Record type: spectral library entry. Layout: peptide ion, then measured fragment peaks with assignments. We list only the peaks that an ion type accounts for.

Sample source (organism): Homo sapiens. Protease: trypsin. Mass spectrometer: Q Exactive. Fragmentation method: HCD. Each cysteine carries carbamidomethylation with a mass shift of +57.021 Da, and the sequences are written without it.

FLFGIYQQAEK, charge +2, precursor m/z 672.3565
1083.543,12 "y9"
936.477,15 "y8"
879.455,4 "y7"
766.371,22 "y6"
603.311,5 "y5"
586.285,5 "y5-NH3"
585.296,2 "y5-H2O"
491.225,3 "internal YQQA"
475.249,8 "y4"
465.250,2 "b4"
458.224,5 "y4-NH3"
457.239,3 "y4-H2O"
420.185,4 "internal YQQ"
347.192,6 "y3"
329.146,2 "internal QAE"
318.180,9 "internal LFG"
311.135,3 "internal QAE-H2O"
292.128,8 "internal YQ"
276.155,2 "y2"
261.159,19 "b2"
258.145,3 "y2-H2O"
257.123,3 "internal QQ"
233.164,57 "a2"
205.097,5 "internal FG"
200.102,2 "internal QA"
171.113,8 "internal GI"
147.113,5 "y1"
143.118,6 "internal GI-CO"
136.075,9 "immonium Y"
130.086,4 "y1-NH3"
129.102,7 "y1-H2O"
120.081,100 "immonium F"
101.071,7 "immonium Q"
Assignment confidence: almost certain, 99%

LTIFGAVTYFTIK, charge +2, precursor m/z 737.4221
1146.613,22 "y10"
999.548,33 "y9"
871.494,6 "y7"
772.419,14 "y6"
671.372,5 "y5"
508.310,13 "y4"
361.244,12 "y3"
318.180,7 "internal IFG"
310.211,35 "b3-H2O"
276.134,11 "internal FGA"
265.117,7 "internal TY"
260.197,11 "y2"
215.138,41 "b2"
205.097,6 "internal FG"
201.123,8 "internal VT"
197.128,35 "b2-H2O"
187.144,42 "a2"
147.112,20 "y1"
136.075,13 "immonium Y"
129.102,12 "y1-H2O"
120.081,100 "immonium F"
Assignment confidence: almost certain, 99%